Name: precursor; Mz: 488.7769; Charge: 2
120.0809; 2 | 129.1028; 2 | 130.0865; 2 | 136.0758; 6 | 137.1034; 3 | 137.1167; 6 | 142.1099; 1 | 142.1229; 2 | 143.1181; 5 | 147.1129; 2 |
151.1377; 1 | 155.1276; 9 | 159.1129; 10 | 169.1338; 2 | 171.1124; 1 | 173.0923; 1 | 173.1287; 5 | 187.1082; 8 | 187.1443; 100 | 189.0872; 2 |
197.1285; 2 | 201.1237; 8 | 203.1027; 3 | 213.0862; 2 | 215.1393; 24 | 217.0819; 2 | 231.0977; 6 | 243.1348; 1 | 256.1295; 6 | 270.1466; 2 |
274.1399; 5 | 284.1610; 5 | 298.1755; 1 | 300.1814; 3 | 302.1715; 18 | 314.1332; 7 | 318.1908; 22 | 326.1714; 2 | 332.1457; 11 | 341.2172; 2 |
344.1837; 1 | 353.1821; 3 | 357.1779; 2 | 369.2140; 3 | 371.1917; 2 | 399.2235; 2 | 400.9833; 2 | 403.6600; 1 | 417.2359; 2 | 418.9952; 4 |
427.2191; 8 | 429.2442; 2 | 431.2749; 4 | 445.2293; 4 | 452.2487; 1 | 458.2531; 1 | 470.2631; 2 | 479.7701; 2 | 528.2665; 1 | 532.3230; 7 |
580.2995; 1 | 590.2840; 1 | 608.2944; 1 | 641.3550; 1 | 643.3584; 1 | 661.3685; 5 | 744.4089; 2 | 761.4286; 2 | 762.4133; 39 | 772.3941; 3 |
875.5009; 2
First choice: TLTETIYK(+8.01) (0.99)
Modified residues: a heavy SILAC label on K8
Chemical formula: C38[13C]6H73N7[15N]2O15
Monoisotopic mass: 975.5368 Da
Precursor error: +2.5 ppm
Bonds covered: 7 of 7
Source protein: 7SK snRNA methylphosphate capping enzyme (MEPCE, Q7L2J0)
Organism: Homo sapiens
Neutral mass: 975.539 Da
Order not fixed by the main ion series: none
Annotation: imm(Y) = 136.0758, y1-H2O+ = 137.1167, y1+ = 155.1276, a2+ = 187.1443, b2-H2O+ = 197.1285, int TE-CO = 203.1027, int TE-H2O = 213.0862, b2+ = 215.1393, int TE = 231.0977, b3-H2O+ = 298.1755, y2-H2O+ = 300.1814, int TET-H2O = 314.1332, y2+ = 318.1908, int LTE-H2O = 326.1714, int TET = 332.1457, int LTE = 344.1837, a4+ = 417.2359, b4-H2O+ = 427.2191, y7-H2O++ = 429.2442, y3+ = 431.2749, b4+ = 445.2293, precursor-H2O++ = 479.7701, b5-H2O+ = 528.2665, y4+ = 532.3230, b6-H2O+ = 641.3550, y5-H2O+ = 643.3584, y5+ = 661.3685, y6-H2O+ = 744.4089, y6+ = 762.4133, y7+ = 875.5009

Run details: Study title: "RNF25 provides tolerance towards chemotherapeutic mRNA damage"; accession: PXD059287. Organism of origin: Homo sapiens. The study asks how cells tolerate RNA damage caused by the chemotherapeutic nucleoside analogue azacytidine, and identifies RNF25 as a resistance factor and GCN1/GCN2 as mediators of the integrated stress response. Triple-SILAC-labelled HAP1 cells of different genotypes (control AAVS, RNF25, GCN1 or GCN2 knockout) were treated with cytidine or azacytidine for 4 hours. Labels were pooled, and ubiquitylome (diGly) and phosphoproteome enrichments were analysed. The sample: strain: HAP1; material: cells; dose: 5 µM; time: 4 hours; extract: diGly (ubiquitin remnant) peptide enrichment. Digestion protease: trypsin. Setup: Q Exactive Plus, HCD.